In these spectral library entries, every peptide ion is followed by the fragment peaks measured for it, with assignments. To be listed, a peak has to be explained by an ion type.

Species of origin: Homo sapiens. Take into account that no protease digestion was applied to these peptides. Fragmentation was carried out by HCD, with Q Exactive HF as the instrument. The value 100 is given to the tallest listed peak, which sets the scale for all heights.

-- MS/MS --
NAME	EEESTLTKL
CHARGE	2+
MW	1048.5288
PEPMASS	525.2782
│ peak_mz │ abundance │ Annotation │
│ 74.061 │ 13 │ immonium T │
│ 84.046 │ 33 │ immonium E-H2O │
│ 84.082 │ 56 │ immonium K-NH3 │
│ 86.098 │ 100 │ immonium L/I │
│ 102.056 │ 46 │ a1 │
│ 132.103 │ 25 │ y1 │
│ 231.100 │ 14 │ a2 │
│ 241.084 │ 29 │ b2-H2O │
│ 259.095 │ 7 │ b2 │
│ 260.199 │ 20 │ y2 │
│ 343.238 │ 4 │ y3-H2O │
│ 361.248 │ 21 │ y3 │
│ 370.129 │ 9 │ b3-H2O │
│ 403.223 │ 4 │ int(STLT) │
│ 474.332 │ 9 │ y4 │
│ 575.379 │ 7 │ y5 │
│ 662.418 │ 8 │ y6 │
│ 791.451 │ 6 │ y7 │
Estimated probability: 99%

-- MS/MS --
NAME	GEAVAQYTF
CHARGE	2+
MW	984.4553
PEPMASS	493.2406
│ peak_mz │ abundance │ Annotation │
│ 72.082 │ 100 │ immonium V │
│ 74.061 │ 31 │ immonium T │
│ 84.046 │ 12 │ immonium E-H2O │
│ 101.072 │ 11 │ immonium Q │
│ 102.056 │ 16 │ immonium E │
│ 120.082 │ 57 │ immonium F │
│ 136.077 │ 30 │ immonium Y │
│ 159.078 │ 43 │ a2 │
│ 166.088 │ 56 │ y1 │
│ 187.073 │ 71 │ b2 │
│ 230.116 │ 4 │ a3 │
│ 242.152 │ 5 │ int(AVA) │
│ 258.111 │ 46 │ b3 │
│ 267.136 │ 22 │ y2 │
│ 299.173 │ 5 │ int(VAQ) │
│ 329.185 │ 6 │ a4 │
│ 357.179 │ 5 │ b4 │
│ 363.169 │ 5 │ int(AQY) │
│ 370.211 │ 7 │ int(AVAQ) │
│ 412.190 │ 8 │ y3-H2O │
│ 428.218 │ 3 │ b5 │
Estimated probability: 99%

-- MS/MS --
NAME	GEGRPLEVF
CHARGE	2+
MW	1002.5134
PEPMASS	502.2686
│ peak_mz │ abundance │ Annotation │
│ 70.066 │ 17 │ immonium P │
│ 72.082 │ 46 │ immonium V │
│ 84.046 │ 6 │ immonium E-H2O │
│ 86.098 │ 100 │ immonium L/I │
│ 102.056 │ 10 │ immonium E │
│ 120.082 │ 32 │ immonium F │
│ 159.078 │ 15 │ a2 │
│ 166.088 │ 32 │ y1 │
│ 187.073 │ 10 │ b2 │
│ 216.100 │ 2 │ a3 │
│ 244.095 │ 3 │ b3 │
│ 265.157 │ 4 │ y2 │
│ 342.205 │ 10 │ int(LEV) │
│ 370.193 │ 2 │ b7++ │
│ 400.197 │ 3 │ b4 │
│ 610.339 │ 2 │ b6 │
│ 711.383 │ 5 │ a7 │
│ 739.379 │ 27 │ b7 │
│ 810.451 │ 5 │ a8 │
│ 838.446 │ 5 │ b8 │
Estimated probability: 99%

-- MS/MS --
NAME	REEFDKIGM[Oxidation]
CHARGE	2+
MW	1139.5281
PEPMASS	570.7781
│ peak_mz │ abundance │ Annotation │
│ 84.046 │ 6 │ immonium E-H2O │
│ 84.082 │ 100 │ immonium K-NH3 │
│ 86.098 │ 30 │ immonium L/I │
│ 88.041 │ 3 │ immonium D │
│ 101.109 │ 2 │ immonium K │
│ 102.056 │ 3 │ immonium E │
│ 120.082 │ 15 │ immonium F │
│ 159.078 │ 13 │ y2-CH4SO │
│ 166.055 │ 14 │ y1 │
│ 223.077 │ 26 │ y2 │
│ 286.153 │ 3 │ b2 │
│ 336.163 │ 3 │ y3 │
│ 394.196 │ 3 │ b6-H2O++ │
│ 415.198 │ 5 │ b3 │
│ 450.737 │ 12 │ b7-H2O++ │
│ 459.742 │ 14 │ b7++ │
│ 488.252 │ 9 │ b8++ │
│ 534.273 │ 4 │ a4 │
│ 538.777 │ 30 │ p-CH4SO++ │
│ 561.772 │ 7 │ p-H2O++ │
│ 562.267 │ 7 │ b4 │
│ 660.268 │ 2 │ b5-NH3 │
│ 677.295 │ 19 │ b5 │
│ 805.391 │ 22 │ b6 │
│ 890.479 │ 6 │ a7 │
│ 918.477 │ 7 │ b7 │
│ 975.506 │ 2 │ b8 │
Estimated probability: 99%